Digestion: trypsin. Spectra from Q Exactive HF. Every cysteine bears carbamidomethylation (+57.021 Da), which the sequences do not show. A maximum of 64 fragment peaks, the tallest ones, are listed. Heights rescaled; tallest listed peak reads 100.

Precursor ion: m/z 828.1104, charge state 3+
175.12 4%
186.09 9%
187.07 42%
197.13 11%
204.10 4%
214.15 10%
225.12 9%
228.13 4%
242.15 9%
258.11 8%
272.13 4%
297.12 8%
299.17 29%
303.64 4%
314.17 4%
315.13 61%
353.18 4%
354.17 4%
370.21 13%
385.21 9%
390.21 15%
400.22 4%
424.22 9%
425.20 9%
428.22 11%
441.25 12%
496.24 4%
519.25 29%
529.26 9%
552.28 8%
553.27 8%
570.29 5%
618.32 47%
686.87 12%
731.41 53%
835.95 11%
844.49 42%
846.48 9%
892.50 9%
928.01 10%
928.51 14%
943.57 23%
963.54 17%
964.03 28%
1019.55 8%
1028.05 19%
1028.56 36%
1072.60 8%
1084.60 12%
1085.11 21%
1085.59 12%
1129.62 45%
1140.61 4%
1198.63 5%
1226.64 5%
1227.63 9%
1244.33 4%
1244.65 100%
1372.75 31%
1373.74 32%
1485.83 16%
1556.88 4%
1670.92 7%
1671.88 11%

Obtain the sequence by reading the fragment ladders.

The uncharged mass of the precursor at m/z 828.1104 (3+) is 2481.309 Da.

y ladder from the C-terminus, baseline water + proton = 19.018:
y1 175.12: +156.10 = R
y3 390.21: +215.09 = a gap, perhaps N + T, or Q + S
y4 519.25: +129.04 = E
y5 618.32: +99.07 = V
y6 731.41: +113.09 = L/I
y7 844.49: +113.08 = L/I
y8 943.57: +99.08 = V
y9 1072.60: +129.03 = E
y10 1129.62: +57.02 = G
y11 1244.65: +115.03 = a gap consistent with D
y12 1372.75: +128.10 = K
y13 1485.83: +113.08 = L/I
y14 1556.88: +71.05 = A
y15 1670.92: +114.04 = N
How far from the last y ion to MH+? 811.40 = an unread stretch

b series, reading in from the N-terminus, initial value a proton (1.007):
b 187.07: +186.06 = a gap, perhaps W, or A + D, or E + G
b 315.13: +128.06 = Q
b 428.22: +113.09 = L/I

Given the precursor mass, the b ion at 428.22 and the y ion at 1670.92 break bonds that are 384.18 apart: an unread stretch

So far the sequence reads (186.06 Da)QL(384.18 Da)NALK(115.03 Da)GEVLLVE(215.09 Da)R, with masses in place of the unread parts. I and L are not distinguished.

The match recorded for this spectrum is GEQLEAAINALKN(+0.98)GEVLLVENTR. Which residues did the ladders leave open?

- GE: calculated 186.064, observed 186.06
- EAAI: calculated 384.201, observed 384.18
- N(+0.98): calculated 115.027, observed 115.03
- NT: calculated 215.091, observed 215.09
Peptide mass: 2481.307 Da (calculated).

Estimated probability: 99%
Marked peaks:
175.12: y1
390.21: y3
519.25: y4
618.32: y5
731.41: y6
844.49: y7
943.57: y8
1072.60: y9
1129.62: y10
1244.65: y11
1372.75: y12
686.87: y12(2+)
1485.83: y13
1556.88: y14
1670.92: y15
835.95: y15(2+)
892.50: y16(2+)
928.01: y17(2+)
963.54: y18(2+)
1028.05: y19(2+)
1084.60: y20(2+)
187.07: b2
315.13: b3
428.22: b4
1226.64: y11-H2O
1227.63: y11-NH3
1019.55: y19-NH3(2+)
297.12: b3-H2O
400.22: a4
186.09: int. NA
214.15: int. QL-CO
228.13: int. IN
242.15: int. QL
258.11: int. EQ
272.13: int. EAA
299.17: int. AIN
370.21: int. AAIN
385.21: int. LEAA
928.51: y17(2+)+i
964.03: y18(2+)+i
1028.56: y19(2+)+i
1085.11: y20(2+)+i